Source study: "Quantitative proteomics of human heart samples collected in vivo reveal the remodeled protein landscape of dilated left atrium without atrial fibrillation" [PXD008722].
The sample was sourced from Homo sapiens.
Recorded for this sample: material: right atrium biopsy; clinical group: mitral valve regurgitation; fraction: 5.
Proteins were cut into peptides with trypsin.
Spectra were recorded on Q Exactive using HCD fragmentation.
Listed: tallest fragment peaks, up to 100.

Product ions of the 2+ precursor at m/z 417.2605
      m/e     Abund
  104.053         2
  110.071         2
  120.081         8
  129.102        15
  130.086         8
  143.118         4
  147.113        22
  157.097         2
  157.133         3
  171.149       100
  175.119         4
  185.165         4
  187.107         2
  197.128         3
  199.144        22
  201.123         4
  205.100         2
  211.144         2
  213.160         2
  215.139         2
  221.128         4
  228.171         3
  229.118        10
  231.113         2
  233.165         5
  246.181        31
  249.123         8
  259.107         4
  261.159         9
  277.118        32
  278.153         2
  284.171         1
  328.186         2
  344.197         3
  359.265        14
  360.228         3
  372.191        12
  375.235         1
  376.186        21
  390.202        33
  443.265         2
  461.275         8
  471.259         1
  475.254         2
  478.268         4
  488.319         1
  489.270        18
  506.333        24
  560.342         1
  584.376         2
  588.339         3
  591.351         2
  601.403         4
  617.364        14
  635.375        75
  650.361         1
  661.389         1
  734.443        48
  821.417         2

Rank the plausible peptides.
* VVEFLVK | 0.99

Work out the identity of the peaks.
120.081  imm F
129.102  y1-H2O+
130.086  y1-NH3+
147.113  y1+
171.149  a2+
185.165  LV-CO internal
199.144  b2+
201.123  VE-CO internal
213.160  LV internal
228.171  y2-H2O+
229.118  VE internal
233.165  FL-CO internal
246.181  y2+
249.123  EF-CO internal
259.107  EF-H2O internal
261.159  FL internal
277.118  EF internal
328.186  b3+
359.265  y3+
360.228  FLV internal
372.191  EFL-H2O internal
376.186  VEF internal
390.202  EFL internal
475.254  b4+
488.319  y4-H2O+
489.270  VEFL internal
506.333  y4+
560.342  a5+
588.339  b5+
617.364  y5-H2O+
635.375  y5+
734.443  y6+